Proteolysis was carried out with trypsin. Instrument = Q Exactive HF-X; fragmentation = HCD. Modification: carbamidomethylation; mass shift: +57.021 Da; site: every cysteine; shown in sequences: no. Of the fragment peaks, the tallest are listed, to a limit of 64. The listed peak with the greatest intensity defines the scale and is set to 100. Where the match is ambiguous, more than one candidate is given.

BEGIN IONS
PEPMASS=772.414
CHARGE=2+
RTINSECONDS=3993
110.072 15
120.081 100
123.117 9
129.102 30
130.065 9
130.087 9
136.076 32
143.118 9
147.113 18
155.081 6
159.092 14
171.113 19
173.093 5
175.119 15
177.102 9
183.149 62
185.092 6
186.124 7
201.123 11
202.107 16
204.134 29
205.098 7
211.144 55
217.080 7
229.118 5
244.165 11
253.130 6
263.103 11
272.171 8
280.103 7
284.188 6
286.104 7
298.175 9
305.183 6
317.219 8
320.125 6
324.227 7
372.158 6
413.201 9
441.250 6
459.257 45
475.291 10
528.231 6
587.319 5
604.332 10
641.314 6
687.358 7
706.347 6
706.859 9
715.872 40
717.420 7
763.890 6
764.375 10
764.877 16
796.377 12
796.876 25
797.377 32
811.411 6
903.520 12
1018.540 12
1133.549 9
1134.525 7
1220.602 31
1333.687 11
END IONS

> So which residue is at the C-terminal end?
Lysine, symbol K.

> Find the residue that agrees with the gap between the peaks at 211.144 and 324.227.
The peaks are 113.083 apart, matching leucine or isoleucine (L/I) with residue mass 113.084.

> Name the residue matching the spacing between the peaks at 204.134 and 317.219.
The separation is 113.085, consistent with leucine or isoleucine (L/I) at residue mass 113.084.

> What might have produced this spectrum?
IPISDN(+0.98)SVIEGTLGK [0.99]

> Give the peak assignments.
{"183.149": "a2", "211.144": "b2", "715.872": "y14++", "1220.602": "y12", "129.102": "y1-H2O", "204.134": "y2", "147.113": "y1", "903.520": "y9", "1018.540": "y10", "1333.687": "y13", "475.291": "y5", "604.332": "y6", "130.087": "y1-NH3", "298.175": "internal PIS", "413.201": "internal PISD", "317.219": "y3", "324.227": "b3", "717.420": "y7", "186.124": "y2-H2O", "528.231": "internal PISDN(+0.98)", "641.314": "b6"}

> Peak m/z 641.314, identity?
The annotation at m/z 641.314 is b6, which stands for the first 6 residues (IPISDN), charge 1+.

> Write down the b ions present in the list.
b2, b3 and b6.

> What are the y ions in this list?
y1, y2, y3, y5, y6, y7, y9, y10, y12, y13 and y14.